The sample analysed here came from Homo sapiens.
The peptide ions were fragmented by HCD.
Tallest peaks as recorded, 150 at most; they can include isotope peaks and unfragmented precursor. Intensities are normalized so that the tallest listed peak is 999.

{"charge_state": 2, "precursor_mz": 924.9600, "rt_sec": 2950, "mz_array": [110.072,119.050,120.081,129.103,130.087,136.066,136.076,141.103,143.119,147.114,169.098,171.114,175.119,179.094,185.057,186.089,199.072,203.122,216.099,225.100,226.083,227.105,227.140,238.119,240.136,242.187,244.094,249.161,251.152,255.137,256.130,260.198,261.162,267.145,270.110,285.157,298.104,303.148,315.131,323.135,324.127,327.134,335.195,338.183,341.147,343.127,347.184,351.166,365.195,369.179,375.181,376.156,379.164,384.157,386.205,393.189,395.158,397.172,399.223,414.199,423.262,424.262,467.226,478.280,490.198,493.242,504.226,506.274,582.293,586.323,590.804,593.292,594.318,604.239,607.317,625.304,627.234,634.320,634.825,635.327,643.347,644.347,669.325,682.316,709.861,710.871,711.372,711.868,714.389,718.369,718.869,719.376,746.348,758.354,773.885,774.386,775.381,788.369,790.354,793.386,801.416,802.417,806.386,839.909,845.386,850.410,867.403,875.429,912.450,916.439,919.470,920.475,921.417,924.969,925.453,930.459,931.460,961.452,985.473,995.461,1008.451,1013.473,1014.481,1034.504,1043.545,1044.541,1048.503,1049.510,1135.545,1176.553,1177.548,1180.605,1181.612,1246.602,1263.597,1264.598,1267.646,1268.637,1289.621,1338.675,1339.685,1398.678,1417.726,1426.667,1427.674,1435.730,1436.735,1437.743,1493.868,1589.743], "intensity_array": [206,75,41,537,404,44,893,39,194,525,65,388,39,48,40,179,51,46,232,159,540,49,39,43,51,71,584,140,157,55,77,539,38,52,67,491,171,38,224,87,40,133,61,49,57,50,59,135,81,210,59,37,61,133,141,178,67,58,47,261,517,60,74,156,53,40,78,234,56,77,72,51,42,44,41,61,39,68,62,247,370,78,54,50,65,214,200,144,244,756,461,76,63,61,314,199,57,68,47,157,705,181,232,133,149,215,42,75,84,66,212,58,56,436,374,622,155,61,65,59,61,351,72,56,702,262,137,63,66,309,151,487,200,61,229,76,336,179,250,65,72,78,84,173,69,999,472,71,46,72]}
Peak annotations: 147.11 is y1 +K; 260.20 is y2 +L; 423.26 is y3 +Y; 586.32 is y4 +Y; 643.35 is y5 +G; 714.39 is y6 +A; 801.42 is y7 +S; 930.46 is y8 +E; 1043.55 is y9 +L; 1180.61 is y10 +H; 590.80 is y10²⁺; 1267.65 is y11 +S; 634.32 is y11²⁺; 1338.68 is y12 +A; 1435.73 is y13 +P; 718.37 is y13²⁺; 839.91 is y15²⁺ +NE; 875.43 is y16²⁺ +A; 171.11 is b2 +VA; 285.16 is b3 +N; 414.20 is b4 +E; 582.29 is b6 +PA; 669.33 is b7 +S; 806.39 is b8 +H; 919.47 is b9 +L; 1048.50 is b10 +E; 1135.55 is b11 +S; 1263.60 is b13 +AG; 1426.67 is b14 +Y; 1589.74 is b15 +Y; 129.10 is y1-H2O; 130.09 is y1-NH3; 242.19 is y2-H2O; 912.45 is y8-H2O; 1417.73 is y13-H2O; 709.86 is y13-NH3²⁺; 773.89 is y14-H2O²⁺; 267.15 is b3-H2O; 397.17 is b4-NH3; 493.24 is b5-H2O; 788.37 is b8-H2O; 143.12 is a2; 386.21 is a4; 1398.68 is a14; 916.44 is p-NH3²⁺; 924.97 is p²⁺; 141.10 is int PA-CO; 169.10 is int PA; 186.09 is int AN; 216.10 is int SAG; 225.10 is int SH; 226.08 is int NE-H2O; 227.11 is int EP; 238.12 is int PAS-H2O; 244.09 is int NE; 251.15 is int HL; 256.13 is int PAS; 315.13 is int ANE; 323.14 is int NEP-H2O; 327.13 is int YY; 338.18 is int SHL; 341.15 is int NEP; 379.16 is int SAGY; 384.16 is int GYY; 393.19 is int PASH; 467.23 is int SHLE; 506.27 is int PASHL; 110.07 is immonium H; 136.08 is immonium Y; 424.26 is y3 M+1; 634.83 is y11²⁺ M+1; 644.35 is y5 M+1; 718.87 is y13²⁺ M+1; 719.38 is y13²⁺ M+2; 774.39 is y14-H2O²⁺ M+1; 802.42 is y7 M+1; 920.48 is b9 M+1; 931.46 is y8 M+1; 1044.54 is y9 M+1; 1049.51 is b10 M+1; 1181.61 is y10 M+1; 1264.60 is b13 M+1; 1339.69 is y12 M+1; 1427.67 is b14 M+1; 1436.74 is y13 M+1; 1437.74 is y13 M+2
Hits: {"VANEPASHLESAGYYLK": 0.99}
Theoretical neutral mass: 1847.9054 Da | Mass error: +0.0 ppm | Matched intensity: 76% | Cleavages seen: 16 of 16 | Taxon: Homo sapiens